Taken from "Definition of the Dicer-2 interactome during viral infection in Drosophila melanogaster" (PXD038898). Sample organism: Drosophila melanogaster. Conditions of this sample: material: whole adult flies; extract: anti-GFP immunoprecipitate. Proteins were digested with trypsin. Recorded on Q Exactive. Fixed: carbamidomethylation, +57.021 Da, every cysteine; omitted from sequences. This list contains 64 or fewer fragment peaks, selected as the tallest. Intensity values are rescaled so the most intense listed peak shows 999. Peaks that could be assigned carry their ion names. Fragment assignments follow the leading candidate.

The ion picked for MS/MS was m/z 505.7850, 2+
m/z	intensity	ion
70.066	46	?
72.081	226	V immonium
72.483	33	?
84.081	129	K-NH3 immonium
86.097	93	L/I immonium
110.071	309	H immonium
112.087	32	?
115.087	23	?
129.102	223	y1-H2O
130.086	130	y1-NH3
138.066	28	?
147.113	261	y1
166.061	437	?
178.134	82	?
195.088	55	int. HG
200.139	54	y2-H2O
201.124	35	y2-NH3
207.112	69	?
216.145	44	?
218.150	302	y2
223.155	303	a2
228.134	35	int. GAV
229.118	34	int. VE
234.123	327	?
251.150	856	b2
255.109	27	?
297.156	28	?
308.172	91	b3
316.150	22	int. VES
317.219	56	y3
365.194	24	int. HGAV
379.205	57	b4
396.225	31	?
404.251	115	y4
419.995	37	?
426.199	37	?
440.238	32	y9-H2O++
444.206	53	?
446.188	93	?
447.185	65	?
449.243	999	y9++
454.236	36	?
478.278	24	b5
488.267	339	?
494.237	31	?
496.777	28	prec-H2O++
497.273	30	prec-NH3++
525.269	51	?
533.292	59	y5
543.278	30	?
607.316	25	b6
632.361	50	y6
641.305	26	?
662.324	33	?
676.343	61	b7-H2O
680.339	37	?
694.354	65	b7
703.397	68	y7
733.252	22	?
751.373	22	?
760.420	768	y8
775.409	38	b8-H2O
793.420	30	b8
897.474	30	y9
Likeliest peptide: LHGAVESVAK, 0.99
PTMs: none | Precursor mass error: -0.2 ppm | Backbone bonds with an ion: 9 of 9 | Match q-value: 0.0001 | Stretches of unproven order: none